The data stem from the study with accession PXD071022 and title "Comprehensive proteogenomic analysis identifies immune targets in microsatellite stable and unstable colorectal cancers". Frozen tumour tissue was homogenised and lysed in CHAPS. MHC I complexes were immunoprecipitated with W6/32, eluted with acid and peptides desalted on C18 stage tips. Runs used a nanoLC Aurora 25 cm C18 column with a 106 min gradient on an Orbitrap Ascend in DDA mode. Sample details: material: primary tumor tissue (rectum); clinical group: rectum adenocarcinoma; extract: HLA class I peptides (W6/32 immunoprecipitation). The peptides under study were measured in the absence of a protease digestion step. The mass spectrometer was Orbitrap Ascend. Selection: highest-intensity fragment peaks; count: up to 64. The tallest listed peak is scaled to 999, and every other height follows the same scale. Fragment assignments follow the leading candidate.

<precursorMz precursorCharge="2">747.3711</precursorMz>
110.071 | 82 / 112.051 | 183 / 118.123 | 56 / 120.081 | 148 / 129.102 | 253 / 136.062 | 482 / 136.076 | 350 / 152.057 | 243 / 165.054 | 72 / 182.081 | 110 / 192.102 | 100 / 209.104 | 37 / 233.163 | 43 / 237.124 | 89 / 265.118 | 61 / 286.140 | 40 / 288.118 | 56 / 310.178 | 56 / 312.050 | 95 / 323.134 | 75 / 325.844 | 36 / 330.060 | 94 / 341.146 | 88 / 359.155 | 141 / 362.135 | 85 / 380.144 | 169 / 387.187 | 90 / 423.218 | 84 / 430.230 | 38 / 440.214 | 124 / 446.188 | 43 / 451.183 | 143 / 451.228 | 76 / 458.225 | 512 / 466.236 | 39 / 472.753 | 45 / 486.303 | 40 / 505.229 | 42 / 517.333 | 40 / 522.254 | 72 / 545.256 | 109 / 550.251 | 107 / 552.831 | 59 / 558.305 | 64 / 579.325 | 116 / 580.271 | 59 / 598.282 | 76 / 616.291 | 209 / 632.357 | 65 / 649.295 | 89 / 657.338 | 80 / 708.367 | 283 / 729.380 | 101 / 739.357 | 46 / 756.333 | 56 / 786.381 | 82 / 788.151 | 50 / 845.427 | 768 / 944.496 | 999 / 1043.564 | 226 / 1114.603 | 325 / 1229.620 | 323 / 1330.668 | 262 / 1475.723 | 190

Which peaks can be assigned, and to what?
182.081 y1, 466.236 y3, 579.325 y4, 708.367 y5, 845.427 y6, 423.218 y6++, 944.496 y7, 472.753 y7++, 1043.564 y8, 1114.603 y9, 1229.620 y10, 1330.668 y11, 265.118 b2, 380.144 b3, 451.183 b4, 550.251 b5, 786.381 b7, 362.135 b3-H2O, 237.124 a2, 522.254 a5, 286.140 internal-DAV, 288.118 internal-TDA, 387.187 internal-TDAV, 110.071 immonium H, 136.076 immonium Y

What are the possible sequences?
#1 YTDAVVHEIQRY	0.99

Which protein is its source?
Cytochrome P450 2C8 (CYP2C8, P10632), residues 347 to 358; it is shared, with other genes numbering 1.

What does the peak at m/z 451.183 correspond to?
m/z 451.183, ion b4, the first 4 residues (YTDA), charge 1+.

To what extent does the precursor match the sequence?
The computed m/z is 747.3728; the error is therefore -2.3 ppm.

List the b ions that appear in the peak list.
b2, b3, b4, b5 and b7.